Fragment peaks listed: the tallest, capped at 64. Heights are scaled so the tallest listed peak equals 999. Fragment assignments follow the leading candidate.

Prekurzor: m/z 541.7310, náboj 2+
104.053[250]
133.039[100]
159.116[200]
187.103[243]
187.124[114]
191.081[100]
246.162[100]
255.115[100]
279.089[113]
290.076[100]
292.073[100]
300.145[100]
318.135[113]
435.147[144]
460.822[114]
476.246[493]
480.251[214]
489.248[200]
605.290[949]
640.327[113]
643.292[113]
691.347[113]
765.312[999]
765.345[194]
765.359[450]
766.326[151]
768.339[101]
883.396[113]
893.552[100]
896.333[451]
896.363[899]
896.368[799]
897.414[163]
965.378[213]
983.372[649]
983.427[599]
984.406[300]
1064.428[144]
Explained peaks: 765.312 is y6 | 605.290 is y5 | 896.363 is y7 | 983.372 is y8 | 476.246 is y4 | 104.053 is imm(M) | 187.103 is b2 | 965.378 is y8-H2O | 159.116 is a2 | 766.326 is y6 isotope | 246.162 is y2 | 290.076 is internal-C[Carbamidomethyl]E | 292.073 is internal-MC[Carbamidomethyl] | 300.145 is b3-H2O
Peptide matches:
  VSMC[Carbamidomethyl]ETEAR 99%
Calculated mass: 1081.4532 Da; Mass error: -5.3 ppm; Matched intensity: 52%; Backbone bonds with an ion: 6 of 8; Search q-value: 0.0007; Protein: BRO1 domain-containing protein (T265_08792, A0A074ZIZ3); Position in protein: 133-141; Neutral mass: 1081.447 Da

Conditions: The sample under study is from Opisthorchis viverrini. Sample conditions: material: 120k extracellular vesicles from adult worm excretory/secretory products; medium: RPMI 1640 with 1% glucose; extract: intravesicular cargo proteins (sonication release); fraction: gel slice 2. Proteolytic enzyme: trypsin. These spectra were measured on TripleTOF 6600.